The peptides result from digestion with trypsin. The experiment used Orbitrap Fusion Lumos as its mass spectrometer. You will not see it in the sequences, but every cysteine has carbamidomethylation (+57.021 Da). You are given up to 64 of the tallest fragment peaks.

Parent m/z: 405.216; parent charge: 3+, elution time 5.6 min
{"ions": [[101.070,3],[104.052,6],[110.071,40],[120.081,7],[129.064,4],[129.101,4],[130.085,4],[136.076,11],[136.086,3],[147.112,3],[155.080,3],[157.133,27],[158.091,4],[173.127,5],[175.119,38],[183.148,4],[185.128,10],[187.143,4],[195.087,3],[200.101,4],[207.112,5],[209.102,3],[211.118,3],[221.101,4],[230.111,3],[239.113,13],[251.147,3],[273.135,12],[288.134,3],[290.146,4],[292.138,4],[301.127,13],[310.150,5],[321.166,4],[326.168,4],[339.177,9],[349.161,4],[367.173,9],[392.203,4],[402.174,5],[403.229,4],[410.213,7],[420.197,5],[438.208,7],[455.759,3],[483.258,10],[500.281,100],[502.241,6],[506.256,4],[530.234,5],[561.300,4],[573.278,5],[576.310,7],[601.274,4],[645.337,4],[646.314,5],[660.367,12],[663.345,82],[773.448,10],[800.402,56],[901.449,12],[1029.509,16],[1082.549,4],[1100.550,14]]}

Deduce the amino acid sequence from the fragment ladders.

The precursor, m/z 405.216 with charge state 3+, has neutral mass 1212.626 Da.

Series: y; read from: C-terminus; start: water plus a proton (19.018):
y1 175.119: +156.101 = R
y2 290.146: +115.027 = D
y3 403.229: +113.083 = L/I
y4 500.281: +97.052 = P
y5 663.345: +163.064 = Y
y6 800.402: +137.057 = H
y7 901.449: +101.047 = T
y? 1029.509: +128.060 = a gap that could be Q, or A + G
y? 1100.550: +71.041 = A
End of the y ladder to MH+: 113.08 = L/I

That gives LA[128.060]THYPLDR; these steps do not settle the rest. Mass does not tell L from I, so L stands for either.

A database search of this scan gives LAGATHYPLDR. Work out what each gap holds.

GA accounts for the 128.060 gap (calc. 128.059).
Total: 1212.625 Da calculated, 1212.626 Da from the precursor.

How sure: 99%
Assigned peaks: {"internal-AG-CO": 101.070, "imm(H)": 110.071, "internal-AG": 129.064, "imm(Y)": 136.076, "a2": 157.133, "y1-NH3": 158.091, "y1": 175.119, "b2": 185.128, "internal-AGA": 200.101, "internal-TH-CO": 211.118, "internal-TH-H2O": 221.101, "internal-GAT": 230.111, "internal-TH": 239.113, "internal-HY-CO": 273.135, "y2": 290.146, "internal-ATH-H2O": 292.138, "internal-HY": 301.127, "internal-ATH": 310.150, "internal-PLD": 326.168, "internal-GATH": 367.173, "internal-THY": 402.174, "y3": 403.229, "y4-NH3": 483.258, "y4": 500.281, "y9-H2O++": 506.256, "y5-H2O": 645.337, "y5-NH3": 646.314, "y5": 663.345, "y6": 800.402, "y7": 901.449, "y9": 1029.509, "y10": 1100.550}